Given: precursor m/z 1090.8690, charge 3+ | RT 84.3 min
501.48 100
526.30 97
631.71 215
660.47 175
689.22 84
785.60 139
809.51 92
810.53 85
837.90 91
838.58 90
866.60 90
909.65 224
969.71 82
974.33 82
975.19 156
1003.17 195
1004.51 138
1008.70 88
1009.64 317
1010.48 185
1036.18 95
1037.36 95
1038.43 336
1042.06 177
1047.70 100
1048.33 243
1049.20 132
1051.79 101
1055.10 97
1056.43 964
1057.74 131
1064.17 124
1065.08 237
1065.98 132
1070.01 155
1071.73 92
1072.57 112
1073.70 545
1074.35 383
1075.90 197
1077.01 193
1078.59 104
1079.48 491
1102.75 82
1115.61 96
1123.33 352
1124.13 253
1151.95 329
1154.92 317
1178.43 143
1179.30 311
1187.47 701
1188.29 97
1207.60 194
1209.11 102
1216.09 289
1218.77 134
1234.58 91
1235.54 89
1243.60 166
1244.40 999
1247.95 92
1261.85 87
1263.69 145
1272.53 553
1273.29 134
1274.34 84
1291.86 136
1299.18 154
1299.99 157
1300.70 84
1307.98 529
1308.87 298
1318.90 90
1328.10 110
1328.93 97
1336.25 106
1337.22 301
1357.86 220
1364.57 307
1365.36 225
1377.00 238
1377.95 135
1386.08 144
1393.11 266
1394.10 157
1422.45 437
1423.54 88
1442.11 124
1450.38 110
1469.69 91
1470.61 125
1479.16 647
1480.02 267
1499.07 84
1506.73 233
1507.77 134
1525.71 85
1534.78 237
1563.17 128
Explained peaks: 501.48 = y4 | 526.30 = b4-H2O | 809.51 = y14++ | 909.65 = y16++ | 1009.64 = y18++ | 1073.70 = y19++ | 1123.33 = y20++ | 1187.47 = y21++ | 1243.60 = y22++ or y10-H2O | 1307.98 = y23++ | 1328.10 = b23++ | 1364.57 = y24++ | 1479.16 = y26++
Sequences that fit:
1. EK(cam)NDLQLQVQAEAEGLADAEERC(cam)DQLIK (0.25)
2. EKND(cam)LQLQVQAEAEGLADAEERC(cam)DQLIK (0.20)
3. (cam)-EKNDLQLQVQAEAEGLADAEERC(cam)DQLIK (0.15)
4. E(cam)KNDLQLQVQAEAEGLADAEERC(cam)DQLIK (0.15)
The doubt is over which residue is modified.
Neutral mass: 3269.585 Da

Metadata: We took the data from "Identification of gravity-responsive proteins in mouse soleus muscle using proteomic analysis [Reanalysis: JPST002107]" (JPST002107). In terms of species, the sample is from Mus musculus. Recorded for this sample: strain: C57BL/6J; material: soleus muscle; treatment: hindlimb unloading. Digestion of the proteins employed trypsin. The peptides were measured on LTQ Orbitrap Elite. Fragment m/z values are accurate only to about 0.5.